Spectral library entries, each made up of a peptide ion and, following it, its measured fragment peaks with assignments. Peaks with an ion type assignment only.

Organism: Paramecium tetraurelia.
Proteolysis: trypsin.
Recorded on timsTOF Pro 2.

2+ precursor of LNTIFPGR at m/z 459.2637
  690.39/25.22 = y6
  476.26/42.55 = y4
  311.17/4.67 = b3-H2O
  228.13/24.35 = b2
  215.14/4.75 = int. TI
  211.11/6.10 = b2-NH3
  175.12/12.84 = y1
  120.08/18.14 = F immonium
  86.10/100.00 = L/I immonium
  74.06/2.73 = T immonium
  70.07/14.10 = P immonium
Probability: 95%

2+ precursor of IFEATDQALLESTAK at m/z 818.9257
  1376.68/23.46 = y13
  1247.64/38.28 = y12
  1176.61/46.29 = y11
  1075.55/31.84 = y10
  960.53/23.85 = y9
  761.43/22.45 = y7
  648.35/20.42 = y6
  535.27/20.00 = y5
  406.23/21.03 = y4
  277.12/25.54 = int. FE
  261.16/60.89 = b2
  233.16/100.00 = a2
  120.08/60.11 = F immonium
Probability: 99%